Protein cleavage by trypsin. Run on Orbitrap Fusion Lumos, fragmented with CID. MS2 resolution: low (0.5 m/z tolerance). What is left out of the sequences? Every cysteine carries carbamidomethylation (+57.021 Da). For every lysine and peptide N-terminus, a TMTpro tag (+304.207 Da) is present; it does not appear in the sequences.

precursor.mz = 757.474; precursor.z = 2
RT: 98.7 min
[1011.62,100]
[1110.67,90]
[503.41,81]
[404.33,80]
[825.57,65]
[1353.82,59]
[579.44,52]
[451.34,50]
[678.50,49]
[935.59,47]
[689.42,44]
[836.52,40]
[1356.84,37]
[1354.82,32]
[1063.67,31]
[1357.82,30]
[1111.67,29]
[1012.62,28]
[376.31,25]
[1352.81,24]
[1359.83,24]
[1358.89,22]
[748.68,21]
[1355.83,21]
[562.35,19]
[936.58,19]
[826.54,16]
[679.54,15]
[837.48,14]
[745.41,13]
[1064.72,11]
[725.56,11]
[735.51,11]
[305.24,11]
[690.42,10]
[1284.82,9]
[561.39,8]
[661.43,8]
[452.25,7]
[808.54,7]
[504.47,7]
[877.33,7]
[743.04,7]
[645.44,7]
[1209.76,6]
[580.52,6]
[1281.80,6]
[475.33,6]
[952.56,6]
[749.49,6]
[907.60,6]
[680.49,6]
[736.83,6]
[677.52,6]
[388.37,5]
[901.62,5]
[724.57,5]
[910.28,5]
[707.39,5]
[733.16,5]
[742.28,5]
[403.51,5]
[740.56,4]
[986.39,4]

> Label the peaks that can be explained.
376.31 (a1+) | 404.33 (b1+) | 451.34 (y1+) | 452.25 (y1+ iso1) | 475.33 (a2+) | 503.41 (b2+) | 504.47 (b2+ iso1) | 561.39 (y2-H2O+) | 562.35 (y2-NH3+) | 579.44 (y2+) | 580.52 (y2+ iso1) | 678.50 (y3+) | 679.54 (y3+ iso1) | 689.42 (b3+) | 690.42 (b3+ iso1) | 748.68 (prec-H2O++) | 825.57 (y4+) | 826.54 (y4+ iso1) | 836.52 (b4+) | 837.48 (b4+ iso1) | 907.60 (a5+) | 935.59 (b5+) | 936.58 (b5+ iso1) | 1011.62 (y5+) | 1012.62 (y5+ iso1) | 1063.67 (b6+) | 1064.72 (b6+ iso1) | 1110.67 (y6+) | 1111.67 (y6+ iso1)

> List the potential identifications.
{"VVWFVQK": "99%"}

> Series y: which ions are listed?
y1, y2, y3, y4, y5 and y6.

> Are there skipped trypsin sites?
It has none.

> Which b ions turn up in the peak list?
b1, b2, b3, b4, b5 and b6.